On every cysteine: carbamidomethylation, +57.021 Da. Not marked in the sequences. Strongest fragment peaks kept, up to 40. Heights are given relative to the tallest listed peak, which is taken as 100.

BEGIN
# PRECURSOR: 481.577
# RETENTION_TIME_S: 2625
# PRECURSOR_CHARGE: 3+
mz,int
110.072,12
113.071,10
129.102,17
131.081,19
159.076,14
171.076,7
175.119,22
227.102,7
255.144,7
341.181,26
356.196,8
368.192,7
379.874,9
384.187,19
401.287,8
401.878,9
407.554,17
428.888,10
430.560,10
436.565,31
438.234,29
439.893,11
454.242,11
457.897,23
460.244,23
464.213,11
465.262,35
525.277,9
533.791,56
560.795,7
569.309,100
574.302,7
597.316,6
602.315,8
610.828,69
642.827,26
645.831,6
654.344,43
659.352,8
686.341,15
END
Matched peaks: imm. H at 110.07; a2 at 131.08; b2 at 159.08; y1 at 175.12; y9³⁺ at 379.87; y3 at 401.29; y10³⁺ at 428.89; y11³⁺ at 457.90; parent-CH4SO³⁺ at 460.24; y7²⁺ at 465.26; y8-NH3²⁺ at 525.28; y8²⁺ at 533.79; y9-NH3²⁺ at 560.80; y9²⁺ at 569.31; y10-CH4SO²⁺ at 610.83; y10²⁺ at 642.83; y11-CH4SO²⁺ at 654.34; y11²⁺ at 686.34
Putative IDs:
#1 ASM[Oxidation]AHNREELLR	secure, 99%
Modifications: oxidation on M3
Formula: C58H99N21O20S
Cleavages seen: 7 of 11
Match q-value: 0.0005
Protein match: Band 3 anion transport protein (Slc4a1, P04919)
Residues: 311-322
Protein's organism: Mus musculus
Precursor neutral mass: 1441.709 Da
Peptide ends: one end was not made by the enzyme

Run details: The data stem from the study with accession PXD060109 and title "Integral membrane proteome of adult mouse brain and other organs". The sample was taken from Mus musculus. Sample details: genotype: wild type; material: heart; extract: integral membrane fraction (carbonate-extracted); time: adult. The sample was digested using trypsin.